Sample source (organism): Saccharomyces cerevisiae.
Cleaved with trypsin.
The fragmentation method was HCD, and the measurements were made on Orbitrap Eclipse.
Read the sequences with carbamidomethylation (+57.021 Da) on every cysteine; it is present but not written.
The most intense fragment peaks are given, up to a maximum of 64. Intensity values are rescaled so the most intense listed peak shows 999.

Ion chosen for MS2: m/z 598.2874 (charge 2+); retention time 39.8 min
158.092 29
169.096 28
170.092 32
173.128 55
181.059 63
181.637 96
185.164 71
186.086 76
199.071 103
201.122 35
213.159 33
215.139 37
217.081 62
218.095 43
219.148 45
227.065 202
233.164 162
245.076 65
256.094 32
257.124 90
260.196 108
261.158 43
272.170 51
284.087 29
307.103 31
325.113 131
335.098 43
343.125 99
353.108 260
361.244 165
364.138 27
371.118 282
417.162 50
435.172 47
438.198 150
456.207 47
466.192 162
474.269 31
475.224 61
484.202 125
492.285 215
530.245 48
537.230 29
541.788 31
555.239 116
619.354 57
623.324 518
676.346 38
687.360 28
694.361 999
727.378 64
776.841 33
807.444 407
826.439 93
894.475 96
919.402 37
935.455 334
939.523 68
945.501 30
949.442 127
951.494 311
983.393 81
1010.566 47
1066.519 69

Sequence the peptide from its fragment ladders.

The 2+ precursor at m/z 598.2874 corresponds to a neutral mass of 1194.560 Da.

y series from the C-terminal end, starting value H2O + H+ (19.018):
y2 260.196: +241.178 = a gap, perhaps K + L/I
y3 361.244: +101.048 = T
y4 492.285: +131.041 = M
y5 623.324: +131.039 = M
y6 694.361: +71.037 = A
y7 807.444: +113.083 = L/I
y8 894.475: +87.031 = S
y9 951.494: +57.019 = G
y10 1066.519: +115.025 = D
Last y ion to whole peptide (MH+): 129.05 = E

Partial sequence: EDGSLAMMT[241.178 Da]. Each L may be isoleucine.

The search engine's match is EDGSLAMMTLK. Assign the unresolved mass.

241.178: LK, 241.179 by calculation
Peptide mass: 1194.562 Da (calculated).

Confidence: confident
Peak assignments: y2 = 260.196, y3 = 361.244, y4 = 492.285, y5 = 623.324, y6 = 694.361, y7 = 807.444, y8 = 894.475, y9 = 951.494, y10 = 1066.519, b2 = 245.076, y4-H2O = 474.269, y6-H2O = 676.346, b2-H2O = 227.065, b3-H2O = 284.087, b4-H2O = 371.118, b5-H2O = 484.202, b6-H2O = 555.239, a2 = 217.081, internal SL-CO = 173.128, internal SL = 201.122, internal TL = 215.139, internal MMT = 364.138, internal AMMT = 435.172